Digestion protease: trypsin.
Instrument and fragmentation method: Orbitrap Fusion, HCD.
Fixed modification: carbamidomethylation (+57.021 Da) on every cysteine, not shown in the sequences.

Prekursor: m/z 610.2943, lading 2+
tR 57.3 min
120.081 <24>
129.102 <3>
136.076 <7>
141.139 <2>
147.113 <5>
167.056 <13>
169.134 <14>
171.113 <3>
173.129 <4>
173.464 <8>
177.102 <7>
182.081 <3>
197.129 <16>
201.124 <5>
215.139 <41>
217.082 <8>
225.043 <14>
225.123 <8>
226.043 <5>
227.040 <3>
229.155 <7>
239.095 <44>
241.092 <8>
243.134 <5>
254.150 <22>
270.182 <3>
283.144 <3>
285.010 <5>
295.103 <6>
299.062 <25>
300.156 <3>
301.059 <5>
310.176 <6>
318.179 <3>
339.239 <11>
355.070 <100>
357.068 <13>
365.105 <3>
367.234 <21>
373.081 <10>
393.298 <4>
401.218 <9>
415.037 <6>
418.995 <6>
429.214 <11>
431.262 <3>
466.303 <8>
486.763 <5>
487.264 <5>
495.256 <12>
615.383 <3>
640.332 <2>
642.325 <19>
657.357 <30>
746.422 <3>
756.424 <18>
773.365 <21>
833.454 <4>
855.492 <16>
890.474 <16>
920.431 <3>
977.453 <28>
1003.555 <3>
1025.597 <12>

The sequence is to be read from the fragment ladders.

The precursor appears at m/z 610.2943 with charge 2+; its neutral mass is 1218.574 Da.

Series: y; read from: C-terminus; start: water plus a proton (19.018):
y1 147.113: +128.095 = K
y2 310.176: +163.063 = Y
y4 495.256: +185.080 = a gap, perhaps A + N, or G + Q
y5 642.325: +147.069 = F
y6 773.365: +131.040 = M
y7 920.431: +147.066 = F
y8 977.453: +57.022 = G
MH+ minus the last y ion: 242.13 = a gap, perhaps E + L/I, or K + N

b ladder, read from the N-terminal end, beginning with a proton (1.007):
b2 243.134: +242.127 = a gap, perhaps E + L/I, or K + N
b3 300.156: +57.022 = G

So far the sequence reads [242.127 Da]GFMF[185.080 Da]YK, with masses in place of the unread parts.

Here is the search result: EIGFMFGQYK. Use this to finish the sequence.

242.127: EI, 242.127 by calculation
185.080: GQ, 185.080 by calculation
Peptide mass: 1218.574 Da (calculated).

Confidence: almost certain, 99%
Peak identities: 215.139 [a2]; 977.453 [y8]; 120.081 [immonium F]; 773.365 [y6]; 642.325 [y5]; 495.256 [y4]; 429.214 [b4-H2O]; 225.123 [b2-H2O]; 136.076 [immonium Y]; 310.176 [y2]; 243.134 [b2]; 147.113 [y1]; 300.156 [b3]; 129.102 [y1-H2O]; 920.431 [y7]; 318.179 [internal-IGF]